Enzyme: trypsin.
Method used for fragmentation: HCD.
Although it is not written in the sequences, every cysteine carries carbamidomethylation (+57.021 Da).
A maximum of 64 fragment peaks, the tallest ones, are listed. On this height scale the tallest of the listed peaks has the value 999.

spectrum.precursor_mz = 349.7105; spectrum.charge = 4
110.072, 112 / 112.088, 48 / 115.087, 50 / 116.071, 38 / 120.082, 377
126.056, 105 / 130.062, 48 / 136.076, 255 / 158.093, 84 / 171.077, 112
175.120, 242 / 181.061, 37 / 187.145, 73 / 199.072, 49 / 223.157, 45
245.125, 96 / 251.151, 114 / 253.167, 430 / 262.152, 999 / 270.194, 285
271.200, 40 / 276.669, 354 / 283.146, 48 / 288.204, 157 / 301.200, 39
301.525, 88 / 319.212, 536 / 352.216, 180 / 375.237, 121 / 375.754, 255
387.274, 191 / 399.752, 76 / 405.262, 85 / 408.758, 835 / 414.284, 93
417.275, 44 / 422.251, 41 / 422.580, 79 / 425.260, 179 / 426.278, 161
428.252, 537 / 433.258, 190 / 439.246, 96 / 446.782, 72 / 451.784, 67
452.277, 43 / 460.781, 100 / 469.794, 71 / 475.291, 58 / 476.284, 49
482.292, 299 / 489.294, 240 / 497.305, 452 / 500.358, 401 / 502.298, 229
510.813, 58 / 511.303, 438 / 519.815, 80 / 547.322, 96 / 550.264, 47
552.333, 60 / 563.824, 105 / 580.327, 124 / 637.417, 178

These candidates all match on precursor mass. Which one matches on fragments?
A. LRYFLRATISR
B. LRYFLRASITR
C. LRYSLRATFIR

A

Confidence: 99%
Peak assignments:
112.088  imm R-NH3
120.082  imm F
136.076  imm Y
158.093  y1-NH3
175.120  y1
245.125  y2-NH3
253.167  b2-NH3
262.152  y2
270.194  b2
352.216  y6++
375.237  y3
399.752  y7-H2O++
405.262  a3
408.758  y7++
425.260  b6++
428.252  y10+++
433.258  b3
460.781  b7++
476.284  y4
482.292  y8++
502.298  b8-H2O++
511.303  b8++
547.322  y5
552.333  a4
563.824  y9++
580.327  b4